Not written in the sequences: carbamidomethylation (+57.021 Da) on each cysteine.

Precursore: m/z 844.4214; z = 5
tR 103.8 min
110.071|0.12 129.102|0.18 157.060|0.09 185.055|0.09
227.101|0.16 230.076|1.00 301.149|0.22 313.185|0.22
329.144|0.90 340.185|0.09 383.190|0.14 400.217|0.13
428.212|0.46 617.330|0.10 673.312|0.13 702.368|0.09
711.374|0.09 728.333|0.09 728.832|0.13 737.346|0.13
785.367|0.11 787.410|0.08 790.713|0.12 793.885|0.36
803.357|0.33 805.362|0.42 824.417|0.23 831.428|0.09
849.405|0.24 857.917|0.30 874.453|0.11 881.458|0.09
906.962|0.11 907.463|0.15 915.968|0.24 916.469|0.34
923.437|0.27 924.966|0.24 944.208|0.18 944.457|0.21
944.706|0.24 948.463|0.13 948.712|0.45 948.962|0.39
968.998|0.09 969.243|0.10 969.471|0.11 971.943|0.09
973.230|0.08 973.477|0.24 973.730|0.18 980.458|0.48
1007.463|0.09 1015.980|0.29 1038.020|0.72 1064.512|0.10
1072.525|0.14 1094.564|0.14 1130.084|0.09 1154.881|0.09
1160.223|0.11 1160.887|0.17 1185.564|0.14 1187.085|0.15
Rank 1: N[Deamidated]NVVPSKPGASAISHTVSTPELANMQLQGSHNYSTAHMLK
P(correct): 55%
Alternatives: NN[Deamidated]VVPSKPGASAISHTVSTPELANMQLQGSHNYSTAHMLK [35%]
Localization is not certain.
Protein: Tyrosine-protein phosphatase non-receptor type 14 (PTPN14, Q15678) | Organism: Homo sapiens | Neutral mass: 4217.071 Da
Interpreted peaks (top candidate): immonium H at 110.071, y1-H2O at 129.102, internal PE at 227.101, b2 at 230.076, a3 at 301.149, internal NVV at 313.185, b3 at 329.144, internal PEL at 340.185, a4 at 400.217, b4 at 428.212, y12++ at 673.312, y13-H2O++ at 728.333, y13-NH3++ at 728.832, y13++ at 737.346, y14-NH3++ at 785.367, y7 at 787.410, y21+++ at 790.713, y14++ at 793.885, y15-NH3++ at 849.405, y15++ at 857.917, b18++ at 874.453, b19-H2O++ at 915.968, b19-NH3++ at 916.469, y16++ at 923.437, b19++ at 924.966, y17-NH3++ at 971.943, y17++ at 980.458, y18-NH3++ at 1007.463, y18++ at 1015.980, b21++ at 1038.020, y9 at 1064.512, y19++ at 1072.525, b22++ at 1094.564, b23++ at 1130.084, y33+++ at 1160.223, y21++ at 1185.564

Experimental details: Sample organism: Homo sapiens. Experimental condition: material: cultured cells; method: SILAC triplex (light, medium, heavy), Q Exactive HCD DDA; mixed cell types: embryonic stem cells, embryonic stem cell-derived MSC, bone marrow-derived MSC; extract: cytosolic protein fraction; fraction: 10. The peptides result from digestion with trypsin. Spectra were acquired by HCD fragmentation.